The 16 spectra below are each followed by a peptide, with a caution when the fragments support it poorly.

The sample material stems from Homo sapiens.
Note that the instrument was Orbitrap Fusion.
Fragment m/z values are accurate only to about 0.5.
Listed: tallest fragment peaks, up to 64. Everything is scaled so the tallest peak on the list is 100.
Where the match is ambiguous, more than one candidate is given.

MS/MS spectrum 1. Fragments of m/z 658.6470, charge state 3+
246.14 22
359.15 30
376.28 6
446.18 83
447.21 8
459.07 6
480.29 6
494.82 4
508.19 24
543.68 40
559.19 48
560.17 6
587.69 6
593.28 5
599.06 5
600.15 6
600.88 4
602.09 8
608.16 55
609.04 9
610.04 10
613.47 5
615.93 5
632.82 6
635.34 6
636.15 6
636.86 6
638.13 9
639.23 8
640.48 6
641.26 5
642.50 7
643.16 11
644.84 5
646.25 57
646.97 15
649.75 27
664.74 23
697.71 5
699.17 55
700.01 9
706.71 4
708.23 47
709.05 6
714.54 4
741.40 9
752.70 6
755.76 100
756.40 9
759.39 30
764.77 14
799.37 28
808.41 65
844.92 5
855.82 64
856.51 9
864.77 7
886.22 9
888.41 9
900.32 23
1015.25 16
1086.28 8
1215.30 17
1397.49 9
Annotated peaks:
246.14 y2
359.15 y3
446.18 y4
447.21 y4 isotope
480.29 y9++
494.82 b8-H3PO4++
508.19 b7++
543.68 b8++
559.19 y5
560.17 y5 isotope
599.06 b9-H2O++
608.16 b9++
615.93 b10-H3PO4++
646.25 y6
664.74 b10++
699.17 b11-H2O++
708.23 b11++
741.40 y7-H2O
755.76 b12-H2O++
759.39 y7
764.77 b12++
799.37 b13-H2O++
808.41 b13++
855.82 b14-H2O++
864.77 b14++
886.22 b6
888.41 y8
900.32 b15++
1015.25 b7
1086.28 b8
1215.30 b9
1397.49 b11-H2O
Rank 1: [TMT6plex]-SGS[Phospho]ESEEAELSLSLAR, probability 0.50; else [TMT6plex]-SGSES[Phospho]EEAELSLSLAR, probability 0.30; else [TMT6plex]-S[Phospho]GSESEEAELSLSLAR, probability 0.20
Positional isomers that this scan does not fully resolve.

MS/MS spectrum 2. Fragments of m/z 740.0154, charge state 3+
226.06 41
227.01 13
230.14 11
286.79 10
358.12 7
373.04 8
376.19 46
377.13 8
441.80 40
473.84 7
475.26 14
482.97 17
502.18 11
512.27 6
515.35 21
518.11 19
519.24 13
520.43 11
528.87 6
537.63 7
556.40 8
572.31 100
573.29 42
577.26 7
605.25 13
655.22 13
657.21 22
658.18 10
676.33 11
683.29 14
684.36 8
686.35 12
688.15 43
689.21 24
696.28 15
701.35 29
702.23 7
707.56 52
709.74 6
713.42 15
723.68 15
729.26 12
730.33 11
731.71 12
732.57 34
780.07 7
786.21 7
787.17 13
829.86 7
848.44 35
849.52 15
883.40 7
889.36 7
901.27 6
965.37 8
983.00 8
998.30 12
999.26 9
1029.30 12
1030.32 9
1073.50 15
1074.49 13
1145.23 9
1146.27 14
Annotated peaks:
286.79 y3++
358.12 b2
376.19 y1
377.13 y1 isotope
475.26 y2
518.11 b3
572.31 y3
577.26 a4
605.25 b4
701.35 y4
702.23 y4 isotope
707.56 precursor-H3PO4+++
786.21 b5
848.44 y5
849.52 y5 isotope
883.40 b6
998.30 b7
999.26 b7 isotope
1073.50 y7
1074.49 y7 isotope
1145.23 b8
Rank 1: [TMT6plex]-GAC[Carbamidomethyl]ST[Phospho]PDM[Oxidation]PQFEPVK[TMT6plex], probability 0.80; else [TMT6plex]-GAC[Carbamidomethyl]S[Phospho]TPDM[Oxidation]PQFEPVK[TMT6plex], probability 0.15
Positional isomers that this scan does not fully resolve.

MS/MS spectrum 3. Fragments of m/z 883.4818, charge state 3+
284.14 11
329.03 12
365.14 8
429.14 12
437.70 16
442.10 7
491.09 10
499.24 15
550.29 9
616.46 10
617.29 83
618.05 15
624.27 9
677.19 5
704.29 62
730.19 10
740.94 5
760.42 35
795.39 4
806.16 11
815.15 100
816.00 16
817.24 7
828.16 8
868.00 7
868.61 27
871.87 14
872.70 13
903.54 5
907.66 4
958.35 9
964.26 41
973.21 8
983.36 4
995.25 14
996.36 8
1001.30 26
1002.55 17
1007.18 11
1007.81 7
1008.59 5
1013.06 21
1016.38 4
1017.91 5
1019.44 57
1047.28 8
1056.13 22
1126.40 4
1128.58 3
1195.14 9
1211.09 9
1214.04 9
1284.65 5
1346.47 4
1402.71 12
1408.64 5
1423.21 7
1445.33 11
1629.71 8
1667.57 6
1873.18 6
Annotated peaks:
329.03 b1
442.10 b2
617.29 y4
624.27 b4-H3PO4
704.29 y5
815.15 y14++
871.87 y15++
964.26 y17++
973.21 b16++
1019.44 b7
1047.28 y18++
1056.13 b18-H2O++
1284.65 b10-H2O
1346.47 y11
1629.71 y14
Rank 1: [TMT6plex]-VLLS[Phospho]PSIPSVGQDQTLSPGSK[TMT6plex], probability 0.98

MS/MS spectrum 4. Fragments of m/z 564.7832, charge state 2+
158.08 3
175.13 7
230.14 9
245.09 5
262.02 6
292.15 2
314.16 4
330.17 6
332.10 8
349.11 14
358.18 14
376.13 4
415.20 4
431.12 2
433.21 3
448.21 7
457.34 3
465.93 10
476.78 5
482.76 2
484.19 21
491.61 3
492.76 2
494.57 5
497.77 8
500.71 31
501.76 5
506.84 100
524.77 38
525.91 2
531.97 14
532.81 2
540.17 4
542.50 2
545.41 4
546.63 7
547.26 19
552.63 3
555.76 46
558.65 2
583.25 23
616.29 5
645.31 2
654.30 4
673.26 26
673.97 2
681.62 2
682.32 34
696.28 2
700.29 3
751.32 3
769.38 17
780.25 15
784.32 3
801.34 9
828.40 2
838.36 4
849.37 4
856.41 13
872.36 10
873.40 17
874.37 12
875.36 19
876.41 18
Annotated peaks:
158.08 y1-NH3
175.13 y1
245.09 y2-NH3
262.02 y2
330.17 a1
332.10 y3-NH3
349.11 y3
358.18 b1
415.20 b2
431.12 y4-NH3
448.21 y4
484.19 b3-H3PO4
547.26 y5
555.76 precursor-H2O++
583.25 b4-H3PO4
616.29 y6-H3PO4
673.26 y7-H3PO4
682.32 b5-H3PO4
696.28 y6-H2O
769.38 b6-H3PO4
780.25 b5
849.37 b6-H2O
856.41 b7-H3PO4
Rank 1: [TMT6plex]-QGS[Phospho]VVSSR, probability 0.99

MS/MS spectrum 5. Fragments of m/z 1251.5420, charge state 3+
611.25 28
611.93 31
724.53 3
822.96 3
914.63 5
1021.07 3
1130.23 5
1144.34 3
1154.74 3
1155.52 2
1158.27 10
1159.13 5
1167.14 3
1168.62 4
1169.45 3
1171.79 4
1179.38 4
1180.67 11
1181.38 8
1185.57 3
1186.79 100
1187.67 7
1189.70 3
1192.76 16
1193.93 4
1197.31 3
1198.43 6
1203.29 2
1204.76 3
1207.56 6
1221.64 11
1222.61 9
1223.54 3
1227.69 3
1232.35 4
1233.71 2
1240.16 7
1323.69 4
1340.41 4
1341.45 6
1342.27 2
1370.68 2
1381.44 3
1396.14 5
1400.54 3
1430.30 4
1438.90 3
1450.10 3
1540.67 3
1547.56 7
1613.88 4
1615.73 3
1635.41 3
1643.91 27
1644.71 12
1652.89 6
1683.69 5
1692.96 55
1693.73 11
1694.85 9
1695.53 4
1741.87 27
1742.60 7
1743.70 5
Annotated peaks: no assignments
Rank 1: none found

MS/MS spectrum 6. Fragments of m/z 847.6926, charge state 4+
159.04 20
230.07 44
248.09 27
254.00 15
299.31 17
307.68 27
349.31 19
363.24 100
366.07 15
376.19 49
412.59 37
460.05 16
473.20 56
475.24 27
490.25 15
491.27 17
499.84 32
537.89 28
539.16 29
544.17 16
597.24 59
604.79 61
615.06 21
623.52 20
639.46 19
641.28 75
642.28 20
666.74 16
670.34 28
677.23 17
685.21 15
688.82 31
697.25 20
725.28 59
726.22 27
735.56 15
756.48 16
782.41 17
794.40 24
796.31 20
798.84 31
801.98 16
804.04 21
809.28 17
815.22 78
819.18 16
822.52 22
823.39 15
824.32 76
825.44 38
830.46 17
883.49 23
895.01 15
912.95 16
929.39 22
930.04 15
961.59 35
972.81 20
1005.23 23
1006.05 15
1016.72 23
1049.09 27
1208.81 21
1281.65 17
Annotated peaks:
299.31 b3++
363.24 b4++
376.19 y1
412.59 b5++
460.05 b2
473.20 y2
499.84 y5++
544.17 y3
597.24 b3
604.79 y7++
639.46 y8-H3PO4++
641.28 y4
642.28 y4 isotope
685.21 b11++
688.82 y9-H3PO4++ or y8++
697.25 a4 or y15-H2O+++
725.28 b4
726.22 b4 isotope
796.31 a5
824.32 b5
825.44 b5 isotope
912.95 y13-H3PO4++
961.59 y14-H3PO4++ or y13++
1208.81 y7
1281.65 b10
Rank 1: [TMT6plex]-TEHQVPSSVSSPDDAM[Oxidation]VS[Phospho]PLK[TMT6plex]PAPK[TMT6plex], probability 0.90

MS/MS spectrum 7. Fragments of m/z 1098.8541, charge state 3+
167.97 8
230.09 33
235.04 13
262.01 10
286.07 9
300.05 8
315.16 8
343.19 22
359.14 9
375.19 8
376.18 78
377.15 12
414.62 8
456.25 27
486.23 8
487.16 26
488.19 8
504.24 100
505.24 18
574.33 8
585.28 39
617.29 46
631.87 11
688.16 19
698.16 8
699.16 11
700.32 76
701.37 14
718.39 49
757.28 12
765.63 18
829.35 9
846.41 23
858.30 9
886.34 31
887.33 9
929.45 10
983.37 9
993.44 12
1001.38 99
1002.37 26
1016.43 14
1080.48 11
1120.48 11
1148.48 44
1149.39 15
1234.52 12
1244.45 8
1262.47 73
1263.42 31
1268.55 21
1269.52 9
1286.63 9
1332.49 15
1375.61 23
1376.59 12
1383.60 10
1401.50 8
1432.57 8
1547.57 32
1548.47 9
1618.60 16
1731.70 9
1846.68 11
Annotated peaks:
315.16 a1
343.19 b1
359.14 y1-NH3
376.18 y1
377.15 y1 isotope
414.62 y5-H2O++
456.25 b2
486.23 y2-H2O
487.16 y2-NH3
488.19 y2-NH3 isotope
504.24 y2
505.24 y2 isotope
585.28 b3
617.29 y3
631.87 b9++
700.32 b4
718.39 y4
757.28 b5
829.35 y5-NH3
846.41 y5
886.34 b6
887.33 b6 isotope
983.37 b7-H2O
993.44 y6
1001.38 b7
1002.37 b7 isotope
1080.48 y7
1120.48 a8
1148.48 b8
1149.39 b8 isotope
1234.52 a9
1244.45 b9-H2O
1262.47 b9
1263.42 b9 isotope
1375.61 b10
1376.59 b10 isotope
1432.57 b11
1547.57 b12
1548.47 b12 isotope
1618.60 b13
1731.70 b14
1846.68 b15
Rank 1: [TMT6plex]-LLEDGEDFNLGDALDSS[Phospho]NSM[Oxidation]QTIQK[TMT6plex], probability 0.45; else [TMT6plex]-LLEDGEDFNLGDALDS[Phospho]SNSM[Oxidation]QTIQK[TMT6plex], probability 0.35; else [TMT6plex]-LLEDGEDFNLGDALDSSNS[Phospho]M[Oxidation]QTIQK[TMT6plex], probability 0.20
Positional isomers that this scan does not fully resolve.

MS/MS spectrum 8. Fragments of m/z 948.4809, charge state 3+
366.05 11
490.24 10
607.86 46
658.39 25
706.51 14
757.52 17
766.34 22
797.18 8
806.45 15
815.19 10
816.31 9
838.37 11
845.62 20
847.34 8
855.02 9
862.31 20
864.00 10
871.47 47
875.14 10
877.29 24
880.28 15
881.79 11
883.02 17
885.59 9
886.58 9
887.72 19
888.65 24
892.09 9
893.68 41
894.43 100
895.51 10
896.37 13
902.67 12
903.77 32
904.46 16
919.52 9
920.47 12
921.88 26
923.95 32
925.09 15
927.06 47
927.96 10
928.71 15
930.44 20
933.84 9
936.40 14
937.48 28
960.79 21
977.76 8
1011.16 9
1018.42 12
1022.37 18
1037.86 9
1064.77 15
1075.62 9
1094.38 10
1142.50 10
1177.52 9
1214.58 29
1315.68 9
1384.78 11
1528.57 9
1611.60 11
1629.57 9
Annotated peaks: no assignments
Rank 1: no confident match

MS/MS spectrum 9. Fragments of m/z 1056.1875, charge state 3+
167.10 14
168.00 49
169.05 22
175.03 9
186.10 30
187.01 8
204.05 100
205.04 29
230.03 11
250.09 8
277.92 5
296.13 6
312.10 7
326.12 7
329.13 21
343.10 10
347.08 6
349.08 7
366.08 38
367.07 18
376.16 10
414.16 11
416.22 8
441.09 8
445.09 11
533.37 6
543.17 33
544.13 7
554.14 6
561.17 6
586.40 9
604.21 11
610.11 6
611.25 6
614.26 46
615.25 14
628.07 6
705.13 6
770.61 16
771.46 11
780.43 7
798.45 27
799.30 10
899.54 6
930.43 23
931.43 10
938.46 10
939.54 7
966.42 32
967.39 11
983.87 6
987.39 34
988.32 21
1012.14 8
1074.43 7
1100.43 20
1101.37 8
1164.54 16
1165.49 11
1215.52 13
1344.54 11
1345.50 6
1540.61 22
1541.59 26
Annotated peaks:
175.03 y1
312.10 y3-NH3
329.13 y3
343.10 b1
414.16 b2
416.22 y4
543.17 b3
544.13 b3 isotope
604.21 y6
614.26 b4
615.25 b4 isotope
705.13 y7
770.61 y15++
780.43 b6-H2O
798.45 b6
799.30 b6 isotope
930.43 y9
931.43 y9 isotope
938.46 a8
966.42 b8
967.39 b8 isotope
987.39 y10
988.32 y10 isotope
1100.43 y11
1101.37 y11 isotope
1164.54 b10
1165.49 b10 isotope
1215.52 y12
1344.54 y13
1345.50 y13 isotope
1540.61 y15
1541.59 y15 isotope
Rank 1: [TMT6plex]-LAEAPSPAPTPS[Phospho]PTPVEDLGPQTSTSPGR, probability 0.55; else [TMT6plex]-LAEAPSPAPTPSPT[Phospho]PVEDLGPQTSTSPGR, probability 0.40
Positional isomers that this scan does not fully resolve.

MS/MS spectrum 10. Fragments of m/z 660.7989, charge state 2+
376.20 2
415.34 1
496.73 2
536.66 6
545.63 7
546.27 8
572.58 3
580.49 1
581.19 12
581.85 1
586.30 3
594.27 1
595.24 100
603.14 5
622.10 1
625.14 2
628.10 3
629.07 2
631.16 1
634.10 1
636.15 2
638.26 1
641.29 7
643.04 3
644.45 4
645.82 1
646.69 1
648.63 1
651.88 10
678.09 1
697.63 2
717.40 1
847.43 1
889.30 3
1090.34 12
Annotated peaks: no assignments
Rank 1: unknown

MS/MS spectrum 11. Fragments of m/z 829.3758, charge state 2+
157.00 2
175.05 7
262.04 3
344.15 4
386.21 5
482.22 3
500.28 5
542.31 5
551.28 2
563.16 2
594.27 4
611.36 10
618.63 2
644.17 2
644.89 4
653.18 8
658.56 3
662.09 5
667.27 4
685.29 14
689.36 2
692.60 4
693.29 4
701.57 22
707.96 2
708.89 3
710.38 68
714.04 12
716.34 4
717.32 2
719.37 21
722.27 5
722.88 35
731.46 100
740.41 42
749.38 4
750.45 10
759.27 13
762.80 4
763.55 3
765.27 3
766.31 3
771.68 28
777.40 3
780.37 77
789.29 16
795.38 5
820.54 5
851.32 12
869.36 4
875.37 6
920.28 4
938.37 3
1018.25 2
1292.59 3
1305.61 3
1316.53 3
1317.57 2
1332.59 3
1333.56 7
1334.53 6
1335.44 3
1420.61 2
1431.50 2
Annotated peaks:
157.00 y1-H2O
175.05 y1
262.04 y2
386.21 b1
542.31 b2
611.36 b3-H3PO4
667.27 y5-H2O
685.29 y5
693.29 b9-H3PO4++
780.37 precursor-H3PO4++
789.29 b4-NH3
851.32 y7-H3PO4
875.37 b5-H3PO4
1018.25 y8-H3PO4
Rank 1: [TMT6plex]-RRS[Phospho]PS[Phospho]PYYSR, probability 0.85; else [TMT6plex]-RRS[Phospho]PSPYYS[Phospho]R, probability 0.10
Positional isomers that this scan does not fully resolve.

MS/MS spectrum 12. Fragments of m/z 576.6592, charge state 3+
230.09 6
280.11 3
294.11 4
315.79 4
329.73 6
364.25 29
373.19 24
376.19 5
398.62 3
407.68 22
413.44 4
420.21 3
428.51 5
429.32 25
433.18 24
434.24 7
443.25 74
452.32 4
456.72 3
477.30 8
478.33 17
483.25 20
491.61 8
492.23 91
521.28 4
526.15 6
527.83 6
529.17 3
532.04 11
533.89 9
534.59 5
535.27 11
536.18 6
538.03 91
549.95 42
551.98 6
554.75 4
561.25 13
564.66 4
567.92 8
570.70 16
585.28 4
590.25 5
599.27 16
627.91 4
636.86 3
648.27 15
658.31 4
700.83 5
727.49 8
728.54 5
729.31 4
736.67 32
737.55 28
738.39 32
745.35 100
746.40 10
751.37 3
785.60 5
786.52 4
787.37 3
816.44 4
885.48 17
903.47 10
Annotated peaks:
364.25 b3-H3PO4++ or y5-H2O++
373.19 y5++
376.19 y1
407.68 b4-H3PO4++
433.18 y2
434.24 y2 isotope
443.25 b5-H3PO4++
452.32 y7++
483.25 b5-H2O++
492.23 b5++
535.27 b7-H3PO4++
561.25 y3
570.70 precursor-H2O+++
599.27 b8-H3PO4++
627.91 b9-H3PO4++
648.27 y4
658.31 b2
727.49 b3-H3PO4
745.35 y5
746.40 y5 isotope
816.44 y6
885.48 b5-H3PO4
903.47 y7
Rank 1: [TMT6plex]-K[TMT6plex]AS[Phospho]SAPSQGK[TMT6plex], probability 0.99

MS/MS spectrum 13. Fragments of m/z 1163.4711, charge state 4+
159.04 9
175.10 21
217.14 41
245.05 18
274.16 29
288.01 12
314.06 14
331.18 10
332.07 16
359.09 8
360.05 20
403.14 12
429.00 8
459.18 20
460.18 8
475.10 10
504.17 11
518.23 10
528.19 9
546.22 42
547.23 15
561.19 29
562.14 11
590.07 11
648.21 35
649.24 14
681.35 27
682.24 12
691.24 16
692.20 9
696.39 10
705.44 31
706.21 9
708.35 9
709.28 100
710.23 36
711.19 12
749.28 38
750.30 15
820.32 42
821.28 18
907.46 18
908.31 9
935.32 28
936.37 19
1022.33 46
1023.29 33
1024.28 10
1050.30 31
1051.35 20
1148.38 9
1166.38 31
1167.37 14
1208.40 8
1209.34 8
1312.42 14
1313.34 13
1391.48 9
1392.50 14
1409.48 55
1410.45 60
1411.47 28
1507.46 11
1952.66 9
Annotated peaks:
159.04 imm W
175.10 y1
274.16 y2
331.18 b1
403.14 y3
459.18 b2
460.18 b2 isotope
504.17 y4
518.23 a3
528.19 b3-H2O
546.22 b3
547.23 b3 isotope
561.19 y5
562.14 y5 isotope
648.21 y6
649.24 y6 isotope
691.24 b4-H2O
705.44 y13++
709.28 b4
710.23 b4 isotope
749.28 y7
750.30 y7 isotope
820.32 y8
821.28 y8 isotope
907.46 b6
908.31 b6 isotope
935.32 y9
936.37 y9 isotope
1022.33 b7
1023.29 b7 isotope
1050.30 y10
1051.35 y10 isotope
1148.38 y11-NH3
1208.40 b8
1312.42 y12
1313.34 y12 isotope
1391.48 y13-H2O
1392.50 b10-H2O or y13-NH3
1409.48 y13
1410.45 b10
1411.47 b10 isotope
1507.46 b11-H2O
1952.66 b15-NH3
Rank 1: [TMT6plex]-TQSYPTDWSDDESNNPFSSTDANGDS[Phospho]NPFDDDATSGTEVR, probability 0.25; else [TMT6plex]-TQSYPTDWSDDESNNPFSS[Phospho]TDANGDSNPFDDDATSGTEVR, probability 0.15; else [TMT6plex]-TQSYPTDWSDDESNNPFS[Phospho]STDANGDSNPFDDDATSGTEVR, probability 0.15; else [TMT6plex]-TQSYPTDWS[Phospho]DDESNNPFSSTDANGDSNPFDDDATSGTEVR, probability 0.15
Positional isomers that this scan does not fully resolve.

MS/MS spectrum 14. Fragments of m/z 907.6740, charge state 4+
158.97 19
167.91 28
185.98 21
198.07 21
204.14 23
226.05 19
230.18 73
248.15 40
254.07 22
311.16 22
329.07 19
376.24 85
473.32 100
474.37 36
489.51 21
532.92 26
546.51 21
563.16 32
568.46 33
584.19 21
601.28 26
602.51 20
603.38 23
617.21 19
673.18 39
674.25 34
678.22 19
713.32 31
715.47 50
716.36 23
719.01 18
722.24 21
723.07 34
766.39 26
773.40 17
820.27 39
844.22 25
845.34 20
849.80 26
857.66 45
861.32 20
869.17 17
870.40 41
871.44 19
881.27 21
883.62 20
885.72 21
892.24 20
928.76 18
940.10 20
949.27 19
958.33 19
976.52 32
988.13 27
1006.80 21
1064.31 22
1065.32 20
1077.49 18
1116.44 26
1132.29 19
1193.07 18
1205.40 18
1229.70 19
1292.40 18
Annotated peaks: no assignments
Rank 1: unidentified

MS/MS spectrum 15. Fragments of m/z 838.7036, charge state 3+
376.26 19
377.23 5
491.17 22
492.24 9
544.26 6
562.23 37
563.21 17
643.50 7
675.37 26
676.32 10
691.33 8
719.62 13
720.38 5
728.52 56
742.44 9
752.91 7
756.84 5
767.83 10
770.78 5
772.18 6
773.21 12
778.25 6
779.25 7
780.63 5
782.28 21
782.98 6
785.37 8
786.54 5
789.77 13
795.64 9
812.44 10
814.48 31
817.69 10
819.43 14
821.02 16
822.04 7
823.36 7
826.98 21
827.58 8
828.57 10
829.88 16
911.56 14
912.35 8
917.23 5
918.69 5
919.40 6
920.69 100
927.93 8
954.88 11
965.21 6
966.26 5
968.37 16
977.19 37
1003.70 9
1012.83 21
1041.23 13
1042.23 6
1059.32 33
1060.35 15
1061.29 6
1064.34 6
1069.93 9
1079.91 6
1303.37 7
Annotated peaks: no assignments
Rank 1: unknown

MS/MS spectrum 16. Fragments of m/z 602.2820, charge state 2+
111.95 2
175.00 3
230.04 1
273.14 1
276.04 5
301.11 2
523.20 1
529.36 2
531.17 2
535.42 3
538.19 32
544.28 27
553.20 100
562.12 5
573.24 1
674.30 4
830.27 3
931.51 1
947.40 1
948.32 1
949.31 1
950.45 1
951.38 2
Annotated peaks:
175.00 y1
273.14 a1
276.04 y2
301.11 b1
553.20 precursor-H3PO4++
573.24 b4
674.30 b5
830.27 b7-H3PO4
931.51 b8-H3PO4
Rank 1: [TMT6plex]-AQGSTSS[Phospho]TR, probability 0.60; else [TMT6plex]-AQGSTS[Phospho]STR, probability 0.30
Positional isomers that this scan does not fully resolve.